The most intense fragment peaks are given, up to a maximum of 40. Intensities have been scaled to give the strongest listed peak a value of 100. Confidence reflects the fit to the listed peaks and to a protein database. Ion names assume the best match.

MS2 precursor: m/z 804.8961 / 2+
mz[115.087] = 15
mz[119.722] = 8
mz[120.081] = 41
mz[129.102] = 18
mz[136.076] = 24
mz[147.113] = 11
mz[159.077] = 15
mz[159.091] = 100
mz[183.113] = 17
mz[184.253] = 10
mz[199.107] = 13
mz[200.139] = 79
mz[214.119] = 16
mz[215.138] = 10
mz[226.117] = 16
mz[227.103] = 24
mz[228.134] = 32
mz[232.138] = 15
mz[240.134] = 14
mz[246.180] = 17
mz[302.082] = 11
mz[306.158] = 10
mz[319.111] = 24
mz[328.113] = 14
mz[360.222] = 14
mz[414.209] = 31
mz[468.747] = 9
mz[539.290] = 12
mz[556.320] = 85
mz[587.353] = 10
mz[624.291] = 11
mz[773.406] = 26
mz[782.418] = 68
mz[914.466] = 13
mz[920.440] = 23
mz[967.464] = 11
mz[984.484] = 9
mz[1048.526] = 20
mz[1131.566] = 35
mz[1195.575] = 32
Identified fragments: 159.09 imm W, 200.14 a2, 120.08 imm F, 228.13 b2, 1195.58 y10, 414.21 b3, 773.41 y7, 920.44 y8, 1048.53 y9, 129.10 y1-H2O, 246.18 y2, 214.12 internal VN, 360.22 y3, 147.11 y1, 587.35 y5
Candidate: NLWFQM(ox)GEQVNVK
Confidence: almost certain
Lower-ranked matches: none
Chemical formula: C72H109N19O21S
Monoisotopic mass: 1607.7766 Da
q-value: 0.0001
Protein match: RRM domain-containing protein (ASPBRDRAFT_137633, A0A1L9U4K3)
Species: Aspergillus brasiliensis
Precursor neutral mass: 1607.778 Da
Residues the ladder does not order: N1-L2, G7-E8, Q9-V10

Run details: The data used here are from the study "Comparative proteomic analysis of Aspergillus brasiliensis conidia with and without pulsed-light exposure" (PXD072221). The specimen is from Aspergillus brasiliensis CBS 101740. Conditions of this sample: strain: CBS 101740; material: conidia; treatment: pulsed light; dose: 1.24 J/cm2. Proteins were cut into peptides with trypsin. The instrument in this experiment was Q Exactive HF.